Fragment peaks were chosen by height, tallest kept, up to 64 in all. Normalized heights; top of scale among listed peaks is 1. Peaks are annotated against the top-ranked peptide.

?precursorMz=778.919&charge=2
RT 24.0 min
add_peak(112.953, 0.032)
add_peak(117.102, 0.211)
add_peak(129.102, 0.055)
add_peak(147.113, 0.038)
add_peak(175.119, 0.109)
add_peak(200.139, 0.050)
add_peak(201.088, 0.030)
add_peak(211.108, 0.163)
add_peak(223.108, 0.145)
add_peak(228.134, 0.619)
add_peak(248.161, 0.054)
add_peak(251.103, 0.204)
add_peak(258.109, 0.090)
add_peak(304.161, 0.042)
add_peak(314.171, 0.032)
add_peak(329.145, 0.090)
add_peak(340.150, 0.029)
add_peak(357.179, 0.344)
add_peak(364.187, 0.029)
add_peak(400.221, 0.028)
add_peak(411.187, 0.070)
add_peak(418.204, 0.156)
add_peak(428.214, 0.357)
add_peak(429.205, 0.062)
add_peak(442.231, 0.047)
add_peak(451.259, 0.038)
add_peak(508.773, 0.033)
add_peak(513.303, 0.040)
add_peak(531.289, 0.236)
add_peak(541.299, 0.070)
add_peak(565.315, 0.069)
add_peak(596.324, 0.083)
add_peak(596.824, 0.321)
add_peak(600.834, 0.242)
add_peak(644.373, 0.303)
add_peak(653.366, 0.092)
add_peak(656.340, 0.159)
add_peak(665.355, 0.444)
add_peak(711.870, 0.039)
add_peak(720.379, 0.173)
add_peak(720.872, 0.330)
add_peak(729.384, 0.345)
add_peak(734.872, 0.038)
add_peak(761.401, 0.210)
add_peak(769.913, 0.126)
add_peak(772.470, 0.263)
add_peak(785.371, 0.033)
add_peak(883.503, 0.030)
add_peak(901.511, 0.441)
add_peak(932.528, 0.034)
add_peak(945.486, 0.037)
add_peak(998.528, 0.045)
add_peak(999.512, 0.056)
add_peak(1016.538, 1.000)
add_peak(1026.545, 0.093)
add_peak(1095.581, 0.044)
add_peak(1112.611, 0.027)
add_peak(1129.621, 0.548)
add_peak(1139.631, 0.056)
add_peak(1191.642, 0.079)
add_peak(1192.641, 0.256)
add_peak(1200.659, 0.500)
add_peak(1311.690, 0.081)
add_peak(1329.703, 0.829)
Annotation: y(1) 175.119; y(2) 304.161; y(3) 418.204; y(4) 531.289; y(5) 644.373; y(6) 772.470; y(7) 901.511; y(7)^2 451.259; y(8) 1016.538; y(8)^2 508.773; y(9) 1129.621; y(9)^2 565.315; y(10) 1200.659; y(10)^2 600.834; y(11) 1329.703; y(11)^2 665.355; y(12)^2 729.384; b(2) 228.134; b(3) 357.179; b(4) 428.214; b(5) 541.299; b(7) 785.371; b(9) 1026.545; b(10) 1139.631; y(7)-H2O 883.503; y(8)-H2O 998.528; y(8)-NH3 999.512; y(11)-H2O 1311.690; y(12)-H2O^2 720.379; y(12)-NH3^2 720.872; b(2)-NH3 211.108; b(3)-NH3 340.150; b(4)-NH3 411.187; a(2) 200.139; a(4) 400.221; a(5) 513.303; precursor-H2O^2 769.913; int. EA 201.088; int. QE 258.109; int. EAI 314.171; int. QEA 329.145; int. QEAI 442.231
Top hit: VQEAIDEKLLNER
Certainty: 99%
Chemical formula: C66H113N19O24 | Calculated monoisotopic mass: 1555.8206 Da | Explained intensity: 79% | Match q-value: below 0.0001 | Neutral mass: 1555.823 Da

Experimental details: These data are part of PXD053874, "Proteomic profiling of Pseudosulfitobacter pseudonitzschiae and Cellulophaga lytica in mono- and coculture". The study's record names Cellulophaga lytica and Pseudosulfitobacter pseudonitzschiae. Experimental condition: material: cells from agar colonies; medium: RMAR agar (1.2% agar). Proteins were proteolysed with trypsin. Instrument used: Orbitrap Exploris 480. Fragmentation used: HCD.